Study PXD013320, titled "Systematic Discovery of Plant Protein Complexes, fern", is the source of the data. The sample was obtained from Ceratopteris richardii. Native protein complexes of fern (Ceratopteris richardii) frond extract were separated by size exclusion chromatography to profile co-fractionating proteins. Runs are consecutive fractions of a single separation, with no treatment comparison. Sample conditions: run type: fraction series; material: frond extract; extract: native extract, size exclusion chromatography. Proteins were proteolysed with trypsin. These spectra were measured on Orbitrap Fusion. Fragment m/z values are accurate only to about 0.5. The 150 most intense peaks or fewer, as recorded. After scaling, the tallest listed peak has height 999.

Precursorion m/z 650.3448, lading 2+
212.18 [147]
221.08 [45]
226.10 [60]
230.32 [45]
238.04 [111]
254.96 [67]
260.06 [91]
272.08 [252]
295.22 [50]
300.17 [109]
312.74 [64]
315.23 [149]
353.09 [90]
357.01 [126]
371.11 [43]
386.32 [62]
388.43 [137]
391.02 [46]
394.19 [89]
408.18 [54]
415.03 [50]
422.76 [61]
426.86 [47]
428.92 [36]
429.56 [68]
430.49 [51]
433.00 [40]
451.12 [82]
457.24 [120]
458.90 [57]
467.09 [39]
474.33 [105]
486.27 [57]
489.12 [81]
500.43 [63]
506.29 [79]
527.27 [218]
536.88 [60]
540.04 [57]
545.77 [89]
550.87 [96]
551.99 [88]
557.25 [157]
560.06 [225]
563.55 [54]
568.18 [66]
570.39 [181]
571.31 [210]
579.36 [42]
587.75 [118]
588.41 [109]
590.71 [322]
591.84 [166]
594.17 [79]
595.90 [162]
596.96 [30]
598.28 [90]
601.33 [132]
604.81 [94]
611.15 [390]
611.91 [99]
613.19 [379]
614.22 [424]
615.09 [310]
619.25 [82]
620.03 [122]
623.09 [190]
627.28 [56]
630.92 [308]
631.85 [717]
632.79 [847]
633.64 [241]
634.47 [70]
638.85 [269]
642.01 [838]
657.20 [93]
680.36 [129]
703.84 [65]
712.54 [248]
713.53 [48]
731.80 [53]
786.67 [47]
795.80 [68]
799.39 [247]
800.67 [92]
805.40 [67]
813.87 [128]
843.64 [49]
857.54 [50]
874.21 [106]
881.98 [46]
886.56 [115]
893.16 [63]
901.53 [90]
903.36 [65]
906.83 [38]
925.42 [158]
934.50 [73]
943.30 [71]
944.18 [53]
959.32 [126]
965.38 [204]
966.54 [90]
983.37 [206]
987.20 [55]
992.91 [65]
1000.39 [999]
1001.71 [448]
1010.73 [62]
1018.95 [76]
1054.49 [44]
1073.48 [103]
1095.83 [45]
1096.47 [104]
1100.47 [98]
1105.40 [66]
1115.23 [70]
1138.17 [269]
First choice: WIGGSSPGQLAAR (0.99)
Modifications: none
Molecular formula: C57H90N18O17
Matched intensity: 18%
Bond coverage: 7 of 12
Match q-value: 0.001
Protein: Plastid lipid-associated protein/fibrillin conserved domain-containing protein (KP509_10G028700, A0A8T2TW04)
Order taken from the database: S6-L10, A12-R13
Matched peaks: 1000.39: y11 | 272.08: a2 | 799.39: y8 | 983.37: b10 | 965.38: b10-18 | 925.42: y10-18 | 557.25: y12^2 | 357.01: b3 | 886.56: y9 | 300.17: b2 | 1096.47: y12-17 | 966.54: b10-18 iso1 | 598.28: y6-17 | 943.30: y10 | 944.18: y10 iso1 | 1054.49: b11